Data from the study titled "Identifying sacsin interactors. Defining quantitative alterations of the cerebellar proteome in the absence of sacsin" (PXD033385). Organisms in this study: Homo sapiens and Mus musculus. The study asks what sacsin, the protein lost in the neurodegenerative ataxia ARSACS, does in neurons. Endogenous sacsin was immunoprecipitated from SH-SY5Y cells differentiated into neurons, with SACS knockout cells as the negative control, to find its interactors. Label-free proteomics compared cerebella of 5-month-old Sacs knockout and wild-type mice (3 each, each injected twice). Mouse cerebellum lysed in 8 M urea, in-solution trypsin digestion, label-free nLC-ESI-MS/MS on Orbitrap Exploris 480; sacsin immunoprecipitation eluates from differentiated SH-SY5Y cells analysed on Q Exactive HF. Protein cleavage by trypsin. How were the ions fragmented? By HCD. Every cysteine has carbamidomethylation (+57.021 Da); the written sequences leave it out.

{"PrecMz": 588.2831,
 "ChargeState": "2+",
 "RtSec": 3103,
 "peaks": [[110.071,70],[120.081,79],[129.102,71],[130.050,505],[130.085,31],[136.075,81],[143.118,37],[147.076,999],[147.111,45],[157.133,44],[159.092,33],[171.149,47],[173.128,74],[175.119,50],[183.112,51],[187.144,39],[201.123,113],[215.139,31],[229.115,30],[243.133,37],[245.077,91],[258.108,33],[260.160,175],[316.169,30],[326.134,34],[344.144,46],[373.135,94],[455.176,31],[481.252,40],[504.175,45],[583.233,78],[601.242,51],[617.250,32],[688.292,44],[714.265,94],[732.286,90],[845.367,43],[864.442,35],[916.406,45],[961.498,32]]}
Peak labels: 130.050 is y1-NH3+; 147.076 is y1+; 201.123 is a2+; 229.115 is b2+; 243.133 is y2-NH3+; 245.077 is internal DE; 258.108 is internal EQ; 260.160 is y2+; 316.169 is internal MLA; 326.134 is b3-H2O+; 344.144 is b3+; 373.135 is internal DEQ; 455.176 is b4-H2O+; 504.175 is internal DEQM; 583.233 is b5-H2O+; 601.242 is b5+; 732.286 is b6+; 845.367 is b7+; 916.406 is b8+
Top candidate: EVDEQMLAIQ
Posterior probability: 0.99
Other candidates: n/a
Chemical formula: C49H82N12O19S; Monoisotopic mass: 1174.5540 Da; Observed mass: 1174.552 Da; Stretches of unproven order: E1-V2, E4-Q5